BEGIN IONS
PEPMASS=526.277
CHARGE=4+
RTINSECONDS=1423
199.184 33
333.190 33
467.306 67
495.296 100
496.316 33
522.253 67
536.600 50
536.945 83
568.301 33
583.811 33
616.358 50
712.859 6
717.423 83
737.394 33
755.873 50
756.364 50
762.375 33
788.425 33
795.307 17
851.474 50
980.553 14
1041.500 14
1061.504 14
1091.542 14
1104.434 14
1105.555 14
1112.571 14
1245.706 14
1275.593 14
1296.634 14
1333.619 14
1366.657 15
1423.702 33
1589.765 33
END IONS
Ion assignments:
y2 333.190
y6 737.394
y9²⁺ 583.811
y11 1366.657
y12 1423.702
y13²⁺ 755.873
y14³⁺ 536.600
b5 495.296
y14-H2O 1589.765
b11-NH3 1105.555
a5 467.306
Candidates, best first:
* GRPLAPSGAEWDKAVAYWK (0.90)
Molecular formula: C98H144N26O26 | Calculated monoisotopic mass: 2101.0745 Da | Intensity explained: 39% | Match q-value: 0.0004 | Order not fixed by the main ion series: G1-A5, A9-E10, W11-K13, A14-Y17, W18-K19

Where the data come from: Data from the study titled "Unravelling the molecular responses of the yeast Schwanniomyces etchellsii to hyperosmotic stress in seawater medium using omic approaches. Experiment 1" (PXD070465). The proteins underwent trypsin digestion. For these measurements the instrument was TripleTOF 6600+.